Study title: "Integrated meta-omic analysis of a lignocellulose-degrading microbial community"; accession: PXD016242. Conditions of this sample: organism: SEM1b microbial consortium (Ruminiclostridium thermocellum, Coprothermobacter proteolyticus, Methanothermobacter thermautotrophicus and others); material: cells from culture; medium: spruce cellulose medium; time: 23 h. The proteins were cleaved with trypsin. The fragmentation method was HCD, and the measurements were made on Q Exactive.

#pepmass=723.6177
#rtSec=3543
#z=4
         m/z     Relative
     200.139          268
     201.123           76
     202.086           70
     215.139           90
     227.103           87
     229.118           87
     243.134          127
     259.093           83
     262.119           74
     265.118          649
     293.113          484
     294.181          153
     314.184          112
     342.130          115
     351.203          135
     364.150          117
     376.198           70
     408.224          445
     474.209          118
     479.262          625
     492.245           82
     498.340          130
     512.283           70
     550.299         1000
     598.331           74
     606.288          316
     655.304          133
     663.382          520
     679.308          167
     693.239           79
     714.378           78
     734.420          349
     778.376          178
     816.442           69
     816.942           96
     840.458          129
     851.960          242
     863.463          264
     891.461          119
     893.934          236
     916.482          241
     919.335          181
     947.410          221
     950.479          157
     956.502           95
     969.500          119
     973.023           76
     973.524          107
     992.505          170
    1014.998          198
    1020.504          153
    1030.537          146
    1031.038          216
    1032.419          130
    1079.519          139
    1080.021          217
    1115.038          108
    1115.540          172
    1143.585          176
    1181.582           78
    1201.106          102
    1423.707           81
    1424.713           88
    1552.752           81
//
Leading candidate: YEAKNPEDLEAIRQELEEALAAGGFK
Confidence: firm
PTMs: none; Backbone bonds with an ion: 19 of 25; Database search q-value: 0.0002; Taxon: Coprothermobacter proteolyticus; Neutral mass: 2890.442 Da; Residues whose order the peaks leave open: Y1-E2, P6-E7, I12-E15, F25-K26
Ions assigned: y6 = 550.299, a2 = 265.118, y5 = 479.262, y7 = 663.382, b2 = 293.113, y4 = 408.224, y8 = 734.420, b5 = 606.288, int. AK = 200.139, y9 = 863.463, y16 2+ = 851.960, y17 2+ = 916.482, b15 2+ = 893.934, b8 = 947.410, b18 2+ isotope = 1080.021, y19 2+ isotope = 1031.038, b17 2+ = 1014.998, y21 2+ = 1143.585, b19 2+ isotope = 1115.540, y10 = 992.505, b16 2+ = 950.479, y2 = 294.181, y19 2+ = 1030.537, b18 2+ = 1079.519, y3 = 351.203, int. LE = 243.134, b8 2+ = 474.209, b3 = 364.150, int. PED = 342.130, int. AKN = 314.184, b19 2+ = 1115.038, y18 2+ isotope = 973.524, y15 2+ isotope = 816.942, int. LE-CO = 215.139, int. DL = 229.118, int. PE = 227.103, int. EE = 259.093, b4 = 492.245, int. DL-CO = 201.123, y18 2+ = 973.023, int. GGF = 262.119, y15 2+ = 816.442